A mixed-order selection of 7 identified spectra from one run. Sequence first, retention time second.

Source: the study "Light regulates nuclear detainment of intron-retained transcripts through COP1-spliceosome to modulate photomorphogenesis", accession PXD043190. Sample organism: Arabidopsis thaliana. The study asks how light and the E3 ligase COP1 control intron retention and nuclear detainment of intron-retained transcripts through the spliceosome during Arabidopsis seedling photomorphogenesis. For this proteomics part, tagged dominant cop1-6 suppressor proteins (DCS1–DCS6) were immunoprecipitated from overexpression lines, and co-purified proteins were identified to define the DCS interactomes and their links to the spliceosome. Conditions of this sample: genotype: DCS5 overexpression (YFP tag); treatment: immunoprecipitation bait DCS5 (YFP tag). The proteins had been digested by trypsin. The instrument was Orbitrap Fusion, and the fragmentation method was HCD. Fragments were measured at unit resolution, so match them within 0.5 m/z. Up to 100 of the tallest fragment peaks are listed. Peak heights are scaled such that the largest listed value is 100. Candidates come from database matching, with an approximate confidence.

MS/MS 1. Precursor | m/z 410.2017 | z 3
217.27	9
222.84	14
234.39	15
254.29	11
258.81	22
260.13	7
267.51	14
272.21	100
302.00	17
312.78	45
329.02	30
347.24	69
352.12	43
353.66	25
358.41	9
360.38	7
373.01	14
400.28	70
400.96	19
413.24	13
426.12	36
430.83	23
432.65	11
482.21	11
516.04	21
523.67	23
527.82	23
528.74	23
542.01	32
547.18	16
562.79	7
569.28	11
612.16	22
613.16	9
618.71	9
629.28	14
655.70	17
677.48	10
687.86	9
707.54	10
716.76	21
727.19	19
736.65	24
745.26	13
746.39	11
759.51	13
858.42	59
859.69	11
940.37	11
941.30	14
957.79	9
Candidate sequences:
- SSPVNDNDKPR (almost certain, 99%)
Peak assignments: 272.21 is y2 +PR | 400.28 is y3 +K | 629.28 is y5 +ND | 373.01 is y6^2 +D | 858.42 is y7 +N | 527.82 is y9^2 or b10^2
tR = 17.8 min

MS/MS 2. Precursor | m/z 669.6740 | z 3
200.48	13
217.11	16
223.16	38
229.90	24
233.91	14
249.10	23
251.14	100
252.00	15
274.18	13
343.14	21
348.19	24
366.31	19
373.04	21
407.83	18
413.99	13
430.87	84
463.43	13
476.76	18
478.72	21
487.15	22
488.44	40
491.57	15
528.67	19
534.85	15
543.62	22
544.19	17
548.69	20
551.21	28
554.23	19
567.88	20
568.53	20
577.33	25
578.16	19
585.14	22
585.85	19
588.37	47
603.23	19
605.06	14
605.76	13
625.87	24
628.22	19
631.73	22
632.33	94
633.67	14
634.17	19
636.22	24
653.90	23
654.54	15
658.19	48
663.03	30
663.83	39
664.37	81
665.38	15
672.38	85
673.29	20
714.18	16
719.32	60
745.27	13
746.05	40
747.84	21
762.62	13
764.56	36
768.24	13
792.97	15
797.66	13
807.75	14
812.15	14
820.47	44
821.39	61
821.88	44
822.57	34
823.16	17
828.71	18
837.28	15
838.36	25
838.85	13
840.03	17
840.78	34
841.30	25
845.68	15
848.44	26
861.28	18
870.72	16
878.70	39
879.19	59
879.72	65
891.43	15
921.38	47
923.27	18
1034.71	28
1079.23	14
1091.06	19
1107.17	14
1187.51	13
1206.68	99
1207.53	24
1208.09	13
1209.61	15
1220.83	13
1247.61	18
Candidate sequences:
- LHDGGLAHGDLTTSNMLVR (almost certain, 99%)
Peak assignments: 274.18 is y2 +VR | 632.33 is y5 +NML | 719.32 is y6 +S | 820.47 is y7 +T | 921.38 is y8 +T | 1206.68 is y11 +GDL | 672.38 is y12^2 +H | 764.56 is y14^2 +LA | 792.97 is y15^2 +G | 821.39 is y16^2 +G | 879.19 is y17^2 +D | 251.14 is b2 +LH | 664.37 is b7 | 487.15 is b10^2 +HGD | 1187.51 is b12 +LT | 745.27 is b15^2 +TSN | 348.19 is b3-H2O | 223.16 is a2 | 663.83 is parent-H2O^3 | 665.38 is b7 iso1 | 1207.53 is y11 iso1
tR = 46.1 min

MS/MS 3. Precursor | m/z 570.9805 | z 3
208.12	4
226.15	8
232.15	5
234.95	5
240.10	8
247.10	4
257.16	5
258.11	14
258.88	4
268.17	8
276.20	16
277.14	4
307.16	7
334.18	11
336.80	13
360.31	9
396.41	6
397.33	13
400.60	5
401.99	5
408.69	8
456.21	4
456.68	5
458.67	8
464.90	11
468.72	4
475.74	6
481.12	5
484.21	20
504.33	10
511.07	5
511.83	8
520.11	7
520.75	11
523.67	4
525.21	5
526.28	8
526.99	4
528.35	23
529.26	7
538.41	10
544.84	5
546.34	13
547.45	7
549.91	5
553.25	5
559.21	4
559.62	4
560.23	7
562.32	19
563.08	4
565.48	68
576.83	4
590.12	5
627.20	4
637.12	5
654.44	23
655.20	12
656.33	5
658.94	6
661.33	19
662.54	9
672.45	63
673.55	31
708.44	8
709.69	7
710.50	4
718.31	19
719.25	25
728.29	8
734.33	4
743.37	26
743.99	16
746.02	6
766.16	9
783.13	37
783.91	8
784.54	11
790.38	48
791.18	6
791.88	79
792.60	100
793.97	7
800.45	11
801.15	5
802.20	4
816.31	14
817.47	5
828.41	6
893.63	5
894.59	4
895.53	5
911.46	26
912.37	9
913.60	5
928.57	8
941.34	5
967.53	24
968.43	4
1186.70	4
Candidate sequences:
- KPAVEEEKKPAVEEK (almost certain, 99%)
Peak assignments: 276.20 is y2 +EK | 504.33 is y4 +VE | 672.45 is y6 +PA | 336.80 is y6^2 | 800.45 is y7 +K | 928.57 is y8 +K | 464.90 is y8^2 | 1186.70 is y10 +EE | 743.37 is y13^2 +AVE | 791.88 is y14^2 +P | 528.35 is y14^3 | 226.15 is b2 +KP | 525.21 is b5 +AVE | 911.46 is b8 +EEK | 718.31 is b13^2 | 783.13 is b14^2 +E | 258.11 is y2-H2O | 673.55 is y6 iso1 | 912.37 is b8 iso1
tR = 19.1 min

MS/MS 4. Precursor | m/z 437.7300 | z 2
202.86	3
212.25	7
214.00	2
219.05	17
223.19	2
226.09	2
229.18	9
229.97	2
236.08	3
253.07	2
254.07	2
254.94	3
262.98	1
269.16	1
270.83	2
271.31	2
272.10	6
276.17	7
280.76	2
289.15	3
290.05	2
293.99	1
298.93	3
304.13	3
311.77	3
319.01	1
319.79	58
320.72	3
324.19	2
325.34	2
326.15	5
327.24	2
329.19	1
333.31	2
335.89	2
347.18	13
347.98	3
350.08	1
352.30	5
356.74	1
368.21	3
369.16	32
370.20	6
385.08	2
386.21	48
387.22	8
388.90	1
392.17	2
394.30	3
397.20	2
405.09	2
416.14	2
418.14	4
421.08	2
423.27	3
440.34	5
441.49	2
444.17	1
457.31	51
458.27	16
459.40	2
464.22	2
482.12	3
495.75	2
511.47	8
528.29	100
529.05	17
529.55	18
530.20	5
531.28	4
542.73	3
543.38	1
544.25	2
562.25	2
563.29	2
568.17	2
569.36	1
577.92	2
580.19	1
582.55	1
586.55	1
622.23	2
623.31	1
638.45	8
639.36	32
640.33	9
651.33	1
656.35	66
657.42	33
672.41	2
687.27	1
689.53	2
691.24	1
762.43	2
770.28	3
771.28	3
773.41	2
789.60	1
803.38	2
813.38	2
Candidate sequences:
- AFQAAPNR (almost certain, 99%)
Peak assignments: 289.15 is y2 +NR | 386.21 is y3 +P | 457.31 is y4 +A | 229.18 is y4^2 | 528.29 is y5 +A | 656.35 is y6 +Q | 803.38 is y7 +F | 219.05 is b2 +AF | 347.18 is b3 +Q | 418.14 is b4 +A | 272.10 is y2-NH3 | 368.21 is y3-H2O | 369.16 is y3-NH3 | 639.36 is y6-NH3 | 370.20 is y3-NH3 iso1 | 387.22 is y3 iso1 | 458.27 is y4 iso1 | 640.33 is y6-NH3 iso1 | 657.42 is y6 iso1
tR = 24.3 min

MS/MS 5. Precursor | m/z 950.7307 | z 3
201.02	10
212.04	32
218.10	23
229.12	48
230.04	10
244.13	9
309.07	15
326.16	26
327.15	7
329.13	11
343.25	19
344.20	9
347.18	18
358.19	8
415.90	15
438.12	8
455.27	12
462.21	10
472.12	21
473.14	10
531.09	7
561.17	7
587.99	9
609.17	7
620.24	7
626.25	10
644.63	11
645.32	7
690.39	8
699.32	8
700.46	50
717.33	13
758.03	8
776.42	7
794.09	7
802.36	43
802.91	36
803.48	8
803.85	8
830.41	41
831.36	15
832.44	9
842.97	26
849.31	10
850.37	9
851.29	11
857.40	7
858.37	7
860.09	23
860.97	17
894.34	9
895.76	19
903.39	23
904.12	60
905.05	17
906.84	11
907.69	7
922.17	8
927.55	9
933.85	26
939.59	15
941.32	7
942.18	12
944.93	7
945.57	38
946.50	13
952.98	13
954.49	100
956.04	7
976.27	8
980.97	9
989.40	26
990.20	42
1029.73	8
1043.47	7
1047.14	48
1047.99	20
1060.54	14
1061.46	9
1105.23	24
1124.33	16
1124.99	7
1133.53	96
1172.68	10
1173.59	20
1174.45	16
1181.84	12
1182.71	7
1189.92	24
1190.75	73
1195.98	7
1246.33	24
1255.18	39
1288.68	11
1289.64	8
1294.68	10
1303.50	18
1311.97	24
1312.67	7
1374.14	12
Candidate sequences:
- NNNENGDDATSDGEEDLDDLRVDEAK (almost certain, 99%)
Peak assignments: 218.10 is y2 +AK | 347.18 is y3 +E | 462.21 is y4 +D | 561.17 is y5 +V | 717.33 is y6 +R | 830.41 is y7 +L | 415.90 is y7^2 | 945.57 is y8 +D | 1060.54 is y9 +D | 531.09 is y9^2 | 1173.59 is y10 +L | 1288.68 is y11 +D | 802.36 is y14^2 +GEE | 860.09 is y15^2 +D | 903.39 is y16^2 +S | 989.40 is y18^2 +AT | 1047.14 is y19^2 +D | 1189.92 is y22^2 +NGD | 1311.97 is y24^2 +NE | 229.12 is b2 +NN | 343.25 is b3 +N | 472.12 is b4 +E | 895.76 is b17^2 | 329.13 is y3-H2O | 699.32 is y6-H2O | 1043.47 is y9-NH3 | 212.04 is b2-NH3 | 326.16 is b3-NH3 | 626.25 is b6-NH3 | 201.02 is a2 or y2-NH3 | 831.36 is y7 iso1 | 946.50 is y8 iso1 | 1061.46 is y9 iso1 | 1174.45 is y10 iso1 | 1289.64 is y11 iso1
tR = 46.7 min

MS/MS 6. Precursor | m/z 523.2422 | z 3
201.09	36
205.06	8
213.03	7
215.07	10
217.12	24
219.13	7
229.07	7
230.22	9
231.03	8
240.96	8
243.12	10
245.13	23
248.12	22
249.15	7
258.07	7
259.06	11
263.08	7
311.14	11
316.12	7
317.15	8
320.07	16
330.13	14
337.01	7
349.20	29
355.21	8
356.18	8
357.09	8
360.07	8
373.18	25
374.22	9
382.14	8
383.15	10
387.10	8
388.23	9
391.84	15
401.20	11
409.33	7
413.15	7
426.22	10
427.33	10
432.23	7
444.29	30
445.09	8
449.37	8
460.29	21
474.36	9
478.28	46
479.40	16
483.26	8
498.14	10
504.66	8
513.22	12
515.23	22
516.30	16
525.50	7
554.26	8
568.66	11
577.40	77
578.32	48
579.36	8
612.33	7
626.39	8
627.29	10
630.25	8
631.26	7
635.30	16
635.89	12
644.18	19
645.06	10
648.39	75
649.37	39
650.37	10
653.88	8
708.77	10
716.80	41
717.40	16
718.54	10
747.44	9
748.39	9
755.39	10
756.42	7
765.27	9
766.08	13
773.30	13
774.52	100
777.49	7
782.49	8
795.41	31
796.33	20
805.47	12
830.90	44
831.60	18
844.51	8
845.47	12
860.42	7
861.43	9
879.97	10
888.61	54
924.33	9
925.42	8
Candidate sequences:
- DEQAAEEFAVETTK (almost certain, 99%)
Peak assignments: 248.12 is y2 +TK | 349.20 is y3 +T | 478.28 is y4 +E | 577.40 is y5 +V | 648.39 is y6 +A | 795.41 is y7 +F | 245.13 is b2 +DE | 373.18 is b3 +Q | 444.29 is b4 +A | 515.23 is b5 +A | 644.18 is b6 +E | 773.30 is b7 +E | 230.22 is y2-H2O | 460.29 is y4-H2O | 426.22 is b4-H2O | 627.29 is b6-NH3 | 217.12 is a2 | 479.40 is y4 iso1 | 645.06 is b6 iso1 | 649.37 is y6 iso1 | 796.33 is y7 iso1
tR = 47.2 min

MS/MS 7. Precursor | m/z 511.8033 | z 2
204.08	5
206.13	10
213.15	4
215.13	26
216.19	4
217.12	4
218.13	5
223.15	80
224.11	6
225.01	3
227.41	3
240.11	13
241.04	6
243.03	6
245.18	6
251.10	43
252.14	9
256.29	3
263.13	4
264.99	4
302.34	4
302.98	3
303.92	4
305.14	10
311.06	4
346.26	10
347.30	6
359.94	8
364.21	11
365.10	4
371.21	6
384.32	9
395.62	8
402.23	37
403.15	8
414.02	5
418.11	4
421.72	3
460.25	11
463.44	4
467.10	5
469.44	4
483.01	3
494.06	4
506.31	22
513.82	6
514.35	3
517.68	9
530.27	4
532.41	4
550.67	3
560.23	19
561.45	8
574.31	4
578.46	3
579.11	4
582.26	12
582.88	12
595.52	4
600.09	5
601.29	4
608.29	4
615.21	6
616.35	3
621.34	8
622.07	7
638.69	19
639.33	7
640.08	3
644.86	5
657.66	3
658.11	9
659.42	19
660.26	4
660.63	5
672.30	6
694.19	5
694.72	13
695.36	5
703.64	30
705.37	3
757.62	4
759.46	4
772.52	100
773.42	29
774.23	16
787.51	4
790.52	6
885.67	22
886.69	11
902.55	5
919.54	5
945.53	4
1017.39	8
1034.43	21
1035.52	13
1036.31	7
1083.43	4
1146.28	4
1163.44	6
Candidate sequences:
- HIIVSAPSAK (almost certain, 99%)
Peak assignments: 218.13 is y2 +AK | 305.14 is y3 +S | 402.23 is y4 +P | 560.23 is y6 +SA | 659.42 is y7 +V | 772.52 is y8 +I | 885.67 is y9 +I | 251.10 is b2 +HI | 364.21 is b3 +I | 621.34 is b6 +VSA | 359.94 is b7^2 +P | 346.26 is b3-H2O | 787.51 is b8-H2O | 223.15 is a2 | 403.15 is y4 iso1 | 660.26 is y7 iso1 | 773.42 is y8 iso1 | 886.69 is y9 iso1
tR = 28.9 min